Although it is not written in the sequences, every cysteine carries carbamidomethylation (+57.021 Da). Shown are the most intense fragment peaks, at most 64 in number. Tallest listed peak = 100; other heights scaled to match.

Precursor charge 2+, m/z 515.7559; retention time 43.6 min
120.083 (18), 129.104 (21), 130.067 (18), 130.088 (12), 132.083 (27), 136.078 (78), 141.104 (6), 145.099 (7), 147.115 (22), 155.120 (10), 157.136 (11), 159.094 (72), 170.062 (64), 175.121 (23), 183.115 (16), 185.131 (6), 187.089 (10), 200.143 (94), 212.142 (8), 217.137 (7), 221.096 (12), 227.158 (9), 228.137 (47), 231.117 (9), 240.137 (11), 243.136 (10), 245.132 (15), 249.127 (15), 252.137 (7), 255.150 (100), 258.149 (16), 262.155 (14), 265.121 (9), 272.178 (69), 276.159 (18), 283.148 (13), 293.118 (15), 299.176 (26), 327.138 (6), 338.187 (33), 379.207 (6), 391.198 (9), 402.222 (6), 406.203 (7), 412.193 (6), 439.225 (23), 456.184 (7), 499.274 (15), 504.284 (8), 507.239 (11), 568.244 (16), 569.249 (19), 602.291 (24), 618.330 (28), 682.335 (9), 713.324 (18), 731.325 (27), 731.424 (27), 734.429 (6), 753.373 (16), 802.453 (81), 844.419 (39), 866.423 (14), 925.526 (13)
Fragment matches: 129.104 y1-18 | 130.088 y1-17 | 136.078 imm Y | 147.115 y1 | 159.094 imm W | 258.149 y2-18 | 272.178 a2 | 276.159 y2 | 406.203 internal LEY | 439.225 y3 | 456.184 internal EYY | 507.239 p-17^2+ | 602.291 y4 | 713.324 y5-18 | 844.419 y6
Rank 1: WLEYYEK
Probability correct: 99%
Alternative assignments: none close
Calculated monoisotopic mass: 1029.4807 Da | Error: +16.0 ppm | Intensity explained: 31% | Bond coverage: 5 of 6 | From protein: Ribosome biogenesis GTPase A (ylqF, A0A1D2LWK7) | Organism: Brochothrix thermosphacta | Measured neutral mass: 1029.497 Da | Order not fixed by the main ion series: L2-E3
Probably co-isolated: NLALNIESR [z=2] - 175.121 y1 | 228.137 b2 | 262.155 y2 | 299.176 b3 | 391.198 y3 | 504.284 y4 | 618.330 y5 | 802.453 y7

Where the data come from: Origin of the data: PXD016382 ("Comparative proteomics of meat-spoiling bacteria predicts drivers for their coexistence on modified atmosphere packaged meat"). Sample details: material: bacterial cells; medium: meat simulation medium; time: exponential growth phase. The proteins had been digested by trypsin. The instrument was Q Exactive HF-X, and the fragmentation method was HCD.